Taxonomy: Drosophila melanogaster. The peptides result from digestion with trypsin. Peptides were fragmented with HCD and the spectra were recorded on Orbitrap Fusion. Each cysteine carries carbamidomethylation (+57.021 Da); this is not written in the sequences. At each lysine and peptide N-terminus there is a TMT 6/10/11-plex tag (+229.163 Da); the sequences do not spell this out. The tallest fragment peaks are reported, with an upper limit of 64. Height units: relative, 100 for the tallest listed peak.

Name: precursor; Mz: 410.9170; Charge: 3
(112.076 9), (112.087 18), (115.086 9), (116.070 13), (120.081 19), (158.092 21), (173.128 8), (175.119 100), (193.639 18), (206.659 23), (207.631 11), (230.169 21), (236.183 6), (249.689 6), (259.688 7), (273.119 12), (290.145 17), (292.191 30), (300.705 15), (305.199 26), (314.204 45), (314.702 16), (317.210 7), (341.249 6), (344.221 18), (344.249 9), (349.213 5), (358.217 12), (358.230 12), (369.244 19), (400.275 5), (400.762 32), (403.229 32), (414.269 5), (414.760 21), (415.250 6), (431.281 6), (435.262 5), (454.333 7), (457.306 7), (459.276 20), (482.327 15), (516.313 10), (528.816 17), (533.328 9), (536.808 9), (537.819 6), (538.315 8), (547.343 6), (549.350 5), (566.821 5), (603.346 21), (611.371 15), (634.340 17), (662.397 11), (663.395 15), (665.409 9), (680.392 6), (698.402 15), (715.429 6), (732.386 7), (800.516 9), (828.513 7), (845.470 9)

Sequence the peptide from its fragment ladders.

Given a precursor m/z of 410.9170 and a charge of 3+, the neutral mass equals 1229.729 Da.

y ions read from the C-terminal end; the starting point is water plus a proton (19.018):
y1 175.119: +156.101 = R
y2 290.145: +115.026 = D
y3 403.229: +113.084 = L/I
y4 516.313: +113.084 = L/I
y5 603.346: +87.033 = S
y6 732.386: +129.040 = E
y7 845.470: +113.084 = L/I
From the last y ion to the intact peptide (MH+): 385.27 = R with the terminal +229.16

b ions read from the N-terminal end; the starting point is a proton (1.007):
b(n) 715.429: +714.422 = an unresolved gap
b(n) 828.513: +113.084 = L/I
Gap between the last b ion and the whole peptide (MH+, less water): 384.21 = an unresolved gap

Spectrum assigned to RIESLIDR (calc. 1229.729 Da). The mass differences alone cannot distinguish L from I.

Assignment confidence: high, 99%
Ions assigned: 175.119 = y1 | 290.145 = y2 | 403.229 = y3 | 516.313 = y4 | 603.346 = y5 | 732.386 = y6 | 845.470 = y7 | 193.639 = b1 2+ | 314.702 = b3 2+ | 715.429 = b4 | 358.217 = b4 2+ | 828.513 = b5 | 414.760 = b5 2+ | 528.816 = b7 2+ | 158.092 = y1-NH3 | 273.119 = y2-NH3 | 482.327 = b2-NH3 | 611.371 = b3-NH3 | 698.402 = b4-NH3 | 349.213 = b4-H2O 2+ | 800.516 = a5 | 314.204 = int SLI | 112.087 = imm R-NH3 | 230.169 = intact tag